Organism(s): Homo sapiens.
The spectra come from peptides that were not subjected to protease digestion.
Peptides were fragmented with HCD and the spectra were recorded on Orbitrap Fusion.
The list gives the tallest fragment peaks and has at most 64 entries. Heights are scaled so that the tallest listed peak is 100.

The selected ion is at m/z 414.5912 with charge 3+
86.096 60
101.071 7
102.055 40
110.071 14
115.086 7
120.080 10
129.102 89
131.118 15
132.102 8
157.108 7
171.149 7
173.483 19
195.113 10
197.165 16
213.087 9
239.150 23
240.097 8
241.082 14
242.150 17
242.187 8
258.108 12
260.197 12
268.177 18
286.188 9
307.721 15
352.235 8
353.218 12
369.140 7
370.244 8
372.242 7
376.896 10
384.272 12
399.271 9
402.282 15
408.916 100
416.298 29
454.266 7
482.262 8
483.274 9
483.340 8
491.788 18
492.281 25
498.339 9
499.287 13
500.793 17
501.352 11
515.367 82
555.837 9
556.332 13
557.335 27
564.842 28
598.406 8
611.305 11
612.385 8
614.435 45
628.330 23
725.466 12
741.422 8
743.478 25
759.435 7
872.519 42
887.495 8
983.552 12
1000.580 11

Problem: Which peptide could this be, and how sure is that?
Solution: KLQEEVVRKI - 99%

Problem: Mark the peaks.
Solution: [(132.102, "y1"), (260.197, "y2"), (416.298, "y3"), (515.367, "y4"), (614.435, "y5"), (307.721, "y5++"), (743.478, "y6"), (372.242, "y6++"), (872.519, "y7"), (1000.580, "y8"), (500.793, "y8++"), (557.335, "y9++"), (242.187, "b2"), (370.244, "b3"), (499.287, "b4"), (628.330, "b5"), (491.788, "b8++"), (555.837, "b9++"), (399.271, "y3-NH3"), (498.339, "y4-NH3"), (725.466, "y6-H2O"), (983.552, "y8-NH3"), (492.281, "y8-NH3++"), (352.235, "b3-H2O"), (353.218, "b3-NH3"), (482.262, "b4-NH3"), (611.305, "b5-NH3"), (483.274, "b8-NH3++"), (408.916, "precursor-NH3+++"), (240.097, "int(QE-H2O)"), (242.150, "int(LQ)"), (258.108, "int(QE)"), (384.272, "int(VRK)"), (483.340, "int(VVRK)"), (86.096, "immonium L/I"), (101.071, "immonium Q"), (102.055, "immonium E")]

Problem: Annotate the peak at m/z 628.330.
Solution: For m/z 628.330, the assignment is b5: the first 5 residues (KLQEE), charge 1+.

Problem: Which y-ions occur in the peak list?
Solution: y1, y2, y3, y4, y5, y6, y7, y8 and y9.

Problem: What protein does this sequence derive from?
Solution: Ras GTPase-activating-like protein IQGAP3 (IQGAP3, Q86VI3), residues 876 to 885.